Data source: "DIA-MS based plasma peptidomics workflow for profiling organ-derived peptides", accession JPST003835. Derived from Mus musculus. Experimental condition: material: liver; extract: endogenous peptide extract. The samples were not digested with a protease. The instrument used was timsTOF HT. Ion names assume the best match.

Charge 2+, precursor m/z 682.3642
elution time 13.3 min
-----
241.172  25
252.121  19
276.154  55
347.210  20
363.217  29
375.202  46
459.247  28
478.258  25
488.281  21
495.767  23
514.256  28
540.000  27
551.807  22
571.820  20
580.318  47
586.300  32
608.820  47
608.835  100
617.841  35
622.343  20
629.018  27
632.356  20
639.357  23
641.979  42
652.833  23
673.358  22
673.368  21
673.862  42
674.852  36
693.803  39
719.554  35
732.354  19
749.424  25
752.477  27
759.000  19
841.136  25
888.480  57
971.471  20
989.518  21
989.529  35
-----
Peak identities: 276.154 y2 | 375.202 b4 | 551.807 y9^2 | 580.318 y10^2 | 586.300 b6-18 | 608.835 b11^2 | 632.356 y5 | 673.358 p-18^2 | 732.354 b7 | 888.480 y7 | 989.529 y8
Proposed sequence: FGGLTQQVEKKE
Probability correct: 0.99
Could also be: -
Modifications: none
Molecular formula: C60H98N16O20
Calculated mass: 1362.7143 Da
Error: -0.4 ppm
Matched intensity: 37%
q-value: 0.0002
Protein: Cysteine and glycine-rich protein 3 (Csrp3, P50462)
Position in protein: 183-194
Precursor neutral mass: 1362.714 Da
Stretches of unproven order: F1-G2, V8-K10